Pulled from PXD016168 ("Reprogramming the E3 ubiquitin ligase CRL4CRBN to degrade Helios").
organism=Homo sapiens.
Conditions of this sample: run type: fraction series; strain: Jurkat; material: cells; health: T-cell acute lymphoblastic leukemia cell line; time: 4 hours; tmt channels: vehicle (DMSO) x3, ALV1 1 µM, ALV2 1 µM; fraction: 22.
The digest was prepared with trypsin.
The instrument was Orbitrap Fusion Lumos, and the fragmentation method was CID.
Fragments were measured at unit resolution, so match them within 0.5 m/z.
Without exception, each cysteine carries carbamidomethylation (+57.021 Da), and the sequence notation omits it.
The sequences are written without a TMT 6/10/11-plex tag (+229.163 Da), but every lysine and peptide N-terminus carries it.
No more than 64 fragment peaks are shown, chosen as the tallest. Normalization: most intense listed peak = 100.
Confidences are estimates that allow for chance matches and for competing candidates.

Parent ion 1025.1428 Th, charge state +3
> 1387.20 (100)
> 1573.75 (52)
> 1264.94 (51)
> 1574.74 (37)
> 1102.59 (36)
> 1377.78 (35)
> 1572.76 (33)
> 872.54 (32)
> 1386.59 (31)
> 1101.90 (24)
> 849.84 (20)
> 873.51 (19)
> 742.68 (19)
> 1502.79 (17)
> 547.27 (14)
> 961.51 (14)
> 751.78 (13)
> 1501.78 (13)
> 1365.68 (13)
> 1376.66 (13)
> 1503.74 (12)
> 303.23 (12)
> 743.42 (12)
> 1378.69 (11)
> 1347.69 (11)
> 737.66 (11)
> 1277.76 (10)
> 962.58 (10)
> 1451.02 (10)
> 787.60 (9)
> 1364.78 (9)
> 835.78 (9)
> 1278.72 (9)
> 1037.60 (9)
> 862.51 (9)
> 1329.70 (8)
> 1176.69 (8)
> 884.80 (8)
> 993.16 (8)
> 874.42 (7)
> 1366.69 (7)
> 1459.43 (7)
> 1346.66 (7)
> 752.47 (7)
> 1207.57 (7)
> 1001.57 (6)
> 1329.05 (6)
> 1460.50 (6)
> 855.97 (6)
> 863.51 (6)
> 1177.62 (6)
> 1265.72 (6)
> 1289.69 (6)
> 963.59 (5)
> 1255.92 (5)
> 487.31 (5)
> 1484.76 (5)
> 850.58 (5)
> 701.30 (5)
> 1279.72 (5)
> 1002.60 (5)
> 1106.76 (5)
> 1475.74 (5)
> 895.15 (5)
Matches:
1. SGLSCQVGSATSHPVSCQEPIDEDQR (99%)
Mods: only the fixed ones | Chemical formula: C121[13C]4H202N37[15N]O48S2 | Monoisotopic mass: 3072.4080 Da | Explained intensity: 40% | From protein: Centrosomal protein of 192 kDa (CEP192, Q8TEP8) | Protein positions: 1173-1198 | Protein's organism: Homo sapiens | Residues whose order the peaks leave open: S1-L3, S4-Q6, G8-A10, C17-E19, P20-D22, E23-D24, Q25-R26
Annotated peaks: y2 at 303.23; y4 at 547.27; y7 at 872.54; y10 at 1289.69; y11 at 1376.66; y12 at 1475.74; y13 at 1572.76; y20++ at 1106.76; b3 at 487.31; b6 at 862.51; b7 at 961.51; b10 at 1176.69; b11 at 1277.76; b12 at 1364.78; b13 at 1501.78; b13++ at 751.78; b15++ at 849.84; b19++ at 1101.90; b24++ at 1386.59; b12-H2O at 1346.66; b12-NH3 at 1347.69; b13-NH3 at 1484.76; b13-H2O++ at 742.68; b6 isotope at 863.51; y7 isotope at 873.51; b7 isotope at 962.58; b10 isotope at 1177.62; b11 isotope at 1278.72